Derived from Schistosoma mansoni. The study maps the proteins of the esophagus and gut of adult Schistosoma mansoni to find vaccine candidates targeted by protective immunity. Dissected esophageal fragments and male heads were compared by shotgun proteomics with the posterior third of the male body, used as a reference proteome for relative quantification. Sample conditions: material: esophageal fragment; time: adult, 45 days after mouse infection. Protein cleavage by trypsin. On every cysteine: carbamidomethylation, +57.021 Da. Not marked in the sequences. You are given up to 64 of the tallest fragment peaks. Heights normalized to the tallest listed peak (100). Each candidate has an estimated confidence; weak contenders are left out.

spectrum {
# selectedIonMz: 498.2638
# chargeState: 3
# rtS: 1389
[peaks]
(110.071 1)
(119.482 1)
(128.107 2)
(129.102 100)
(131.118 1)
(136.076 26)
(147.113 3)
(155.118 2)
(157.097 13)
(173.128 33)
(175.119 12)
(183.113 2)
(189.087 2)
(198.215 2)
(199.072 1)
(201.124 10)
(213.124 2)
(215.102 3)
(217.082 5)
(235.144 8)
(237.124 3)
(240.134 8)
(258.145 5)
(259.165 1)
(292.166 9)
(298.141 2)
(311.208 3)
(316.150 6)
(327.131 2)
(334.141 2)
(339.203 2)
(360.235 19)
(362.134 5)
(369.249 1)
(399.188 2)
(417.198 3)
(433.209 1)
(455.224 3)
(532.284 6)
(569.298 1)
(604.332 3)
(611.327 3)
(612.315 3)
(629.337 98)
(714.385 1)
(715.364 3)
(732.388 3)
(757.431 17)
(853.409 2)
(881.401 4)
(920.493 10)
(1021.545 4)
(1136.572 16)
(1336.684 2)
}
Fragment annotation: [(129.10, "a2"), (136.08, "imm Y"), (157.10, "b2"), (173.13, "int VT-CO"), (175.12, "y1"), (183.11, "int VT-H2O"), (189.09, "int DT-CO"), (199.07, "int DT-H2O"), (201.12, "int VT"), (215.10, "int VD"), (217.08, "int DT"), (240.13, "b3-H2O"), (258.15, "b3"), (292.17, "int YK"), (298.14, "int TVD-H2O"), (316.15, "int TVD"), (327.13, "int PGDG"), (339.20, "b4-H2O"), (360.24, "y3"), (417.20, "int TVDT"), (455.22, "int PGDGK"), (532.28, "y5"), (611.33, "y6-H2O"), (612.32, "y6-NH3"), (629.34, "y6"), (757.43, "y7"), (920.49, "y8"), (1021.55, "y9"), (1136.57, "y10"), (1336.68, "y12")]
Candidate: GVTVDTYKPGDGKR
Estimated confidence: 0.99
Could also be: none in contention
Modifications: none | Calculated mass: 1491.7682 Da | Precursor mass error: +0.9 ppm | Explained intensity: 88% | Bond coverage: 10 of 13 | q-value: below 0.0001